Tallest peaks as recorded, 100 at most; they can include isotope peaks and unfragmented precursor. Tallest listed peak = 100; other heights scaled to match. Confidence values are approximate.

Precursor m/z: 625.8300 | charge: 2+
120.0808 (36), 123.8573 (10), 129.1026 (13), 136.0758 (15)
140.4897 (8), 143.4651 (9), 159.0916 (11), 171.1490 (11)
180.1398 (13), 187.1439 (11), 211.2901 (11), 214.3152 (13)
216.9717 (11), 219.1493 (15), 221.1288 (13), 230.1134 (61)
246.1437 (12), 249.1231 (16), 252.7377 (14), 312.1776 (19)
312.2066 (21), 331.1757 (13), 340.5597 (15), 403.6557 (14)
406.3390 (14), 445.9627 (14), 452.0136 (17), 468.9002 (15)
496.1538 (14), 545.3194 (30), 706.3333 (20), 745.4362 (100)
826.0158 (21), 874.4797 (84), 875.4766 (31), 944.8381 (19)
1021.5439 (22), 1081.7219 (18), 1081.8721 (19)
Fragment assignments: 545.3194 y4, 745.4362 y6 +TV, 874.4797 y7 +E, 1021.5439 y8 +F, 230.1134 b3 +AGT, 706.3333 b7, 221.1288 internal-TF-CO, 249.1231 internal-TF, 120.0808 Imm-F, 159.0916 Imm-W, 875.4766 y7 M+1
Proposed sequence: AGTFETVAWLR
Certainty: 0.90
Next best: n/a
Formula: C58H87N15O16 | Precursor error: -0.1 ppm | Bonds covered: 4 of 10 | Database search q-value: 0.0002 | From protein: Methylenetetrahydrofolate reductase (THSYN_04795, A0A2K8U454) | Location: 54-64 | Protein's organism: Candidatus Thiodictyon

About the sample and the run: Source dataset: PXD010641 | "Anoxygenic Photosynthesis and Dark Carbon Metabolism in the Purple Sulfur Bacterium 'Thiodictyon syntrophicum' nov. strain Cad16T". Sample species: Candidatus Thiodictyon syntrophicum str. Cad16. Digestion enzyme: trypsin. Instrument used: Q Exactive. Fragmentation used: HCD.